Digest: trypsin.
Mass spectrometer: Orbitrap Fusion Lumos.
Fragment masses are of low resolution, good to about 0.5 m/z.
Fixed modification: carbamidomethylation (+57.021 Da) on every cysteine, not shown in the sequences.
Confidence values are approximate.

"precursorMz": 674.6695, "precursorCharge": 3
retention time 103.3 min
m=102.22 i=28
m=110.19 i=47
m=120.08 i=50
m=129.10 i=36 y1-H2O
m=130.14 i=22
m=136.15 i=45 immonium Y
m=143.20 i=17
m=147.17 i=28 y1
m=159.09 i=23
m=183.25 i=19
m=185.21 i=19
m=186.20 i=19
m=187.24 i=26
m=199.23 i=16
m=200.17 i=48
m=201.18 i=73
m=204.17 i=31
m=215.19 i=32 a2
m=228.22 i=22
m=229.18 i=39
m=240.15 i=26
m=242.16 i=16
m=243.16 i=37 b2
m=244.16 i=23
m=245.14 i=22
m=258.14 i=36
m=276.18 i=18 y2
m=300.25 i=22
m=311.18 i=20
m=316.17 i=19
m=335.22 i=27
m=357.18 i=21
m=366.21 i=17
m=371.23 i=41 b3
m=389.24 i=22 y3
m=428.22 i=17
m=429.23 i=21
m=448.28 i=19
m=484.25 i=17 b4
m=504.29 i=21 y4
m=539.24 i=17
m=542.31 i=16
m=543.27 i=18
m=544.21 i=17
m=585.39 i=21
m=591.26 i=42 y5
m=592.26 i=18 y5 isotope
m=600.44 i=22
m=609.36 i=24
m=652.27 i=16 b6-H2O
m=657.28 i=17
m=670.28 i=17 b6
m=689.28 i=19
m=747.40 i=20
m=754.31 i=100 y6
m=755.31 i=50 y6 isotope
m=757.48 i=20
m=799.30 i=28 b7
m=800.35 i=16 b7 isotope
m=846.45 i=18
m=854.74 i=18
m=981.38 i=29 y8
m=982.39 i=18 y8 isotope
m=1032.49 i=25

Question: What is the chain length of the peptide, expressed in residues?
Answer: 17 residues long.

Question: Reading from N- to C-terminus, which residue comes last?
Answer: K, that is, lysine.

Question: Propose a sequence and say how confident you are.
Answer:
* IEQLADEIENIYSDLEK - confident, 99%

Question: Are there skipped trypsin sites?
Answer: There are none.

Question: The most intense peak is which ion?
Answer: The signal at m/z 754.31 is annotated y6: the last 6 residues (YSDLEK), charge 1+.